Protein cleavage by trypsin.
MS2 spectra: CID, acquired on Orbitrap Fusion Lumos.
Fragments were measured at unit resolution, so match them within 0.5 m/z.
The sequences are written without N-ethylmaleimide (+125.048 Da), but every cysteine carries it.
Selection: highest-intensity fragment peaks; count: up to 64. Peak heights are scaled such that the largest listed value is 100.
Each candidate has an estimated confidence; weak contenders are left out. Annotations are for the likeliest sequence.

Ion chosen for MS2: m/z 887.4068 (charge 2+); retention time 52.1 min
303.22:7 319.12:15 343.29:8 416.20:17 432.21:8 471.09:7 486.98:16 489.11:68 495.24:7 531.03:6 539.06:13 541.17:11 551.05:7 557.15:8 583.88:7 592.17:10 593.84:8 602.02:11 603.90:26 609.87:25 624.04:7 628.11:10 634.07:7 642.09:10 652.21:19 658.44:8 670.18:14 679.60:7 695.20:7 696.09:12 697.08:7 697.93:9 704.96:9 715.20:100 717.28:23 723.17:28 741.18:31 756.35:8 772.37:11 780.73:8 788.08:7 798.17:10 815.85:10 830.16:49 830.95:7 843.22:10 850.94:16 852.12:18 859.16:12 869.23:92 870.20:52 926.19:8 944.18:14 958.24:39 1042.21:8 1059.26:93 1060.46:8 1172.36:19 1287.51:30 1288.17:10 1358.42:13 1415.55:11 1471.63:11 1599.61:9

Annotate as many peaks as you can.
y2: 303.22
y3: 416.20
b5 or y4: 486.98
b6-H2O: 583.88
b6: 602.02
y12(2+): 679.60
b7-NH3: 697.93
y6 or b7: 715.20
a8: 788.08
b8-H2O: 798.17
y7: 830.16
b9-H2O: 926.19
b9: 944.18
y8: 958.24
y9 or b10: 1059.26
y10: 1172.36
y11: 1287.51
y12 or b13: 1358.42
y13: 1415.55
b14: 1471.63
b15: 1599.61

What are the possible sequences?
  NDEGADLTQDPMALQR: almost certain, 99%

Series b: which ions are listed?
b6, b9, b14 and b15.

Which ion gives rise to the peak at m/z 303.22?
It is y2 at m/z 303.22: the last 2 residues (QR), charge 1+.

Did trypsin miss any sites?
No, none.

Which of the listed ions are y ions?
y2, y3, y7, y8, y10, y11, y12 and y13.